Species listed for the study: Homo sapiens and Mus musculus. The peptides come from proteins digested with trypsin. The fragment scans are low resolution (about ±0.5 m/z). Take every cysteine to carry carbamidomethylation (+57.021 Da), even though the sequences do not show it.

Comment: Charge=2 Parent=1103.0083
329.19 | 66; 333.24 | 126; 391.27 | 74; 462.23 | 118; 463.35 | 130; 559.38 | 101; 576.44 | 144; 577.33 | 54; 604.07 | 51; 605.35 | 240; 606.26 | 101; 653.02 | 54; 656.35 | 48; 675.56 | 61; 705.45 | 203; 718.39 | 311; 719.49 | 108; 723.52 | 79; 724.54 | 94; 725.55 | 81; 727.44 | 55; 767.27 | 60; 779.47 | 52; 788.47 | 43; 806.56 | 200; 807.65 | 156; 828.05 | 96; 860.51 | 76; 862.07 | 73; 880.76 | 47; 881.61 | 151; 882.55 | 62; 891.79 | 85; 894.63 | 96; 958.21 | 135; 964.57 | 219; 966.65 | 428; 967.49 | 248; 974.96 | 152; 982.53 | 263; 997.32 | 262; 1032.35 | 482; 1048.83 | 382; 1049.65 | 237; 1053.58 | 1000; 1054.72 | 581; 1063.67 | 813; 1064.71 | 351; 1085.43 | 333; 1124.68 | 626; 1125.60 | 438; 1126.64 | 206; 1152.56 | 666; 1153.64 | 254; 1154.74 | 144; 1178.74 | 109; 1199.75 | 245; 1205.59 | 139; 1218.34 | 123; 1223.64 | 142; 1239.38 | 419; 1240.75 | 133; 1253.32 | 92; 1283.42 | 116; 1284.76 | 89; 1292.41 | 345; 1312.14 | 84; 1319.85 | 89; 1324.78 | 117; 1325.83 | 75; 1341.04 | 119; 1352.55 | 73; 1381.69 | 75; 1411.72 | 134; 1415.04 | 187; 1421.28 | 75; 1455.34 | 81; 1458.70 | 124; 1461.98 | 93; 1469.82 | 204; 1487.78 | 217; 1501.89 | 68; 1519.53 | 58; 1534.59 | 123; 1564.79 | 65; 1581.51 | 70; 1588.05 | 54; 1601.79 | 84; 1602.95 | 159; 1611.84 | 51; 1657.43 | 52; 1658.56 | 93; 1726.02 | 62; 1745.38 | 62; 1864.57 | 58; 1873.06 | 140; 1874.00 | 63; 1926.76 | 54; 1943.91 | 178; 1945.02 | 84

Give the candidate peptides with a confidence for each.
{"[+43.0058]-VFSDIIYTVASCTENEASR": "good"}

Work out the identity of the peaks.
333.24,y3
462.23,y4
559.38,y5-NH3
576.44,y5
605.35,b5
606.26,b5 iso1
705.45,y6
718.39,b6
719.49,b6 iso1
788.47,y7-H2O
806.56,y7
881.61,b7
882.55,b7 iso1
964.57,b8-H2O
966.65,y8
967.49,y8 iso1
982.53,b8
1032.35,y18^2+
1053.58,y9
1054.72,y9 iso1
1063.67,b9-H2O
1064.71,b9-H2O iso1
1124.68,y10
1125.60,y10 iso1
1152.56,b10
1153.64,b10 iso1
1205.59,y11-H2O
1223.64,y11
1239.38,b11
1324.78,y12
1325.83,y12 iso1
1381.69,b12-H2O
1487.78,y13
1601.79,a14
1611.84,b14-H2O
1726.02,b15-H2O
1873.06,b16
1874.00,b16 iso1
1926.76,b17-NH3
1943.91,b17
1945.02,b17 iso1

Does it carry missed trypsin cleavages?
Missed sites: 0.

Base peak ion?
The peak at m/z 1053.58 is assigned to y9, which represents the last 9 residues (SCTENEASR), charge 1+.

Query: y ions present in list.
y3, y4, y5, y6, y7, y8, y9, y10, y11, y12, y13 and y18.